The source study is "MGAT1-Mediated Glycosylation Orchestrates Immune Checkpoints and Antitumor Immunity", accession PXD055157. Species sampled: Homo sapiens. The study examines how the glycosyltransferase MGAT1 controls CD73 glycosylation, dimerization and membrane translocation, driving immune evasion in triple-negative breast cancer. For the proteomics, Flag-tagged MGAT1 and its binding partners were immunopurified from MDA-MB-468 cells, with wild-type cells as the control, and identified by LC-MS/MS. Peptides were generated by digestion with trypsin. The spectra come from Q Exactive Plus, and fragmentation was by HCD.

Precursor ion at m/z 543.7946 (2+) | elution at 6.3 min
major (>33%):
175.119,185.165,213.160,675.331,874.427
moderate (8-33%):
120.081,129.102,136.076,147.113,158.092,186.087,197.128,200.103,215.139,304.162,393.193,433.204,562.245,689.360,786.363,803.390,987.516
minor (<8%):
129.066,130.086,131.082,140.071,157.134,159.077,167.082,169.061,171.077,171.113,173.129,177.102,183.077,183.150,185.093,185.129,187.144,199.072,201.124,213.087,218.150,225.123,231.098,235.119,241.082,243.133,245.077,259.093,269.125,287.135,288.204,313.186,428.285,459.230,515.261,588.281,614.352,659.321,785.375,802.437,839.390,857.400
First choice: VLAQLEEER, firm, 99%
Modifications: none
Chemical formula: C46H79N13O17
Intensity explained: 66%
Bonds covered: 8 of 8
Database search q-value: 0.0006
Source protein: Myosin-14 (MYH14, Q7Z406)
Residues the ladder does not order: none
Peaks accounted for: y7 874.427, a2 185.165, y5 675.331, b2 213.160, y1 175.119, y6 803.390, y2 304.162, y4 562.245, internal AQ 200.103, y6-NH3 786.363, y8 987.516, y3 433.204, y1-NH3 158.092, internal LE-CO 215.139, y6-H2O(2+) 393.193, internal LE 243.133, internal LAQ 313.186, internal LE-H2O 225.123, internal LA-CO 157.134, y6-H2O 785.375, internal LA 185.129, y7-NH3 857.400, y2-NH3 287.135, internal EE-H2O 241.082, internal EE 259.093, internal EE-CO 231.098